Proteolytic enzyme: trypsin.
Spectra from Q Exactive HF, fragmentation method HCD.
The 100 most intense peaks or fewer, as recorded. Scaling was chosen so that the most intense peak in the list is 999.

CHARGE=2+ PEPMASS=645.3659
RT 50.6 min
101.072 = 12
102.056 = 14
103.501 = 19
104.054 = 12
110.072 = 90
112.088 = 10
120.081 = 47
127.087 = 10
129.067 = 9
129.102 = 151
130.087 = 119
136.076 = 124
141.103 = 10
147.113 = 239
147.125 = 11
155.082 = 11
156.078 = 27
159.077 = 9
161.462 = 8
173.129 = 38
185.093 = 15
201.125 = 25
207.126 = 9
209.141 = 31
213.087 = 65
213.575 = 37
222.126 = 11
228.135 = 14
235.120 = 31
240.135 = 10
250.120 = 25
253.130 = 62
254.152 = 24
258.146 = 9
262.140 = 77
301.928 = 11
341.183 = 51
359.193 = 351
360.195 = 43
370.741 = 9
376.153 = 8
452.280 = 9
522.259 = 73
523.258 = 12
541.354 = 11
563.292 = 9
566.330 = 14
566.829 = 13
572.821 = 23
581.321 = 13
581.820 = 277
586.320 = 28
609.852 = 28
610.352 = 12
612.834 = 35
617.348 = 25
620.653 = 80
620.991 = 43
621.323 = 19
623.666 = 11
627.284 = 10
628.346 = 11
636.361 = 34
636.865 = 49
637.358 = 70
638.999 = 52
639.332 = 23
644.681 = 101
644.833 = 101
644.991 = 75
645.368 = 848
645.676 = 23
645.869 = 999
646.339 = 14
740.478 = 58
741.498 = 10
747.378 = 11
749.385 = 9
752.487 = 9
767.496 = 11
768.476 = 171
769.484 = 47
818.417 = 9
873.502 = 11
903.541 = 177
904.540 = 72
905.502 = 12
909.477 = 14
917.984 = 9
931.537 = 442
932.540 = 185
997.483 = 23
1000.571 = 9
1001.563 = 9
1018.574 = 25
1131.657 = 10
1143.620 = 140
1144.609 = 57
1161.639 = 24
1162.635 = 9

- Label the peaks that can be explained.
  645.87 parent(2+)+i | 645.37 parent(2+) | 931.54 b9 | 359.19 y3 | 147.11 y1 | 932.54 b9+i | 903.54 a9 | 768.48 b8 | 129.10 y1-18 | 1143.62 b11 | 136.08 Imm-Y | 130.09 y1-17 | 262.14 y2 | 522.26 y4 | 904.54 a9+i | 213.09 int. PD | 740.48 a8 | 341.18 y3-18 | 636.87 parent-18(2+)+i | 769.48 b8+i | 360.20 int. VYP | 173.13 int. SL-28 | 636.36 parent-18(2+) | 609.85 y11(2+) | 1018.57 y9 | 201.13 int. SL | 254.15 b3-18 | 621.32 y5 | 185.09 int. PD-28 | 566.33 y10(2+) | 228.14 int. AGV | 566.83 y10(2+)+i | 610.35 y11(2+)+i | 101.07 int. AG-28 | 905.50 y8 | 523.26 y4+i | 541.35 b5 | 1131.66 y10 | 112.09 Imm-R-17 | 749.39 y7 | 1000.57 y9-18 | 129.07 int. AG | 159.08 b2 | 376.15 int. YPD

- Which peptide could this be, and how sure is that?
  ASLLRAGVYPDK (0.99)

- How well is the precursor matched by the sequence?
  Calculation gives m/z 645.3642, hence an error of +2.6 ppm.

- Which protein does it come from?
  Dynamin-3 (Dnm3, Q8BZ98), residues 614 to 625.

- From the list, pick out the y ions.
  y1, y2, y3, y4, y5, y7, y8, y9, y10 and y11.

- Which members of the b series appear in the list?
  b2, b5, b8, b9 and b11.